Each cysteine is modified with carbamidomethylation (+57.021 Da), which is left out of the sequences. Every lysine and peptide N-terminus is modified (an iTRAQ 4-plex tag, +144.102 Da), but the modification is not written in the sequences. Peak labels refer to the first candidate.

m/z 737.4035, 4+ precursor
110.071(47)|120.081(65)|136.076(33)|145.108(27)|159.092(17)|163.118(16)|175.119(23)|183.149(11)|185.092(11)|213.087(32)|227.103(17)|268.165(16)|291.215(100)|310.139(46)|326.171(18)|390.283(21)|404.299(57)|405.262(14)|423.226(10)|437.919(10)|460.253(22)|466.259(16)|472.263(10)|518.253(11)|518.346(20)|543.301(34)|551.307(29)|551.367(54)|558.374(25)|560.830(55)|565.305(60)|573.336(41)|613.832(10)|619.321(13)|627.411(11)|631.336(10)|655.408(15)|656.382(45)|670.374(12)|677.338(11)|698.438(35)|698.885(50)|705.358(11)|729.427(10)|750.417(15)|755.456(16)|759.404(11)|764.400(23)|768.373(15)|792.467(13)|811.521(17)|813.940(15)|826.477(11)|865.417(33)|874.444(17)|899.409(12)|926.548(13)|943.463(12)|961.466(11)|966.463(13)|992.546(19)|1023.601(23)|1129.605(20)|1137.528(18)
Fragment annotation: 291.215 y1 +K, 404.299 y2 +L, 551.367 y3 +F, 698.438 y4 +F, 811.521 y5 +L, 926.548 y6 +D, 1023.601 y7 +P, 560.830 y8²⁺ +P, 405.262 b2 +IF, 518.346 b3 +L, 655.408 b4 +H, 792.467 b5 +H, 992.546 b7 +AE, 1129.605 b8 +H, 565.305 b8²⁺, 613.832 b9²⁺ +P, 670.374 b10²⁺ +I, 698.885 b11²⁺ +G, 466.259 b11³⁺, 764.400 b12²⁺ +M, 813.940 b13²⁺ +V, 627.411 a4, 185.092 int(PD-CO), 213.087 int(PD), 227.103 int(EP), 268.165 int(PIG), 310.139 int(PPD), 326.171 int(PDL), 423.226 int(PPDL), 110.071 imm(H), 120.081 imm(F), 145.108 intact tag
Putative IDs:
1) IFLHHAEHPIGMVAEPPDLFFLK - 0.99
Modifications: only the fixed ones | Molecular formula: C136[13C]6H212N32[15N]2O32S | Precursor mass error: -0.7 ppm | Intensity explained: 62% | Bonds covered: 19 of 22 | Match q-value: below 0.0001 | Protein: Leucine rich repeat containing 37 (Lrrc37, A2A9H6) | Protein positions: 1571-1593 | Organism: Mus musculus | Residues whose order the peaks leave open: I1-F2, A6-E7, A14-E15

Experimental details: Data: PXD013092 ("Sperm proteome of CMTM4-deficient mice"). Species of origin: Mus musculus. Sample conditions: material: sperm; itraq mix: Cmtm4 knockout and wild type. Proteolysis: trypsin. MS used: Q Exactive.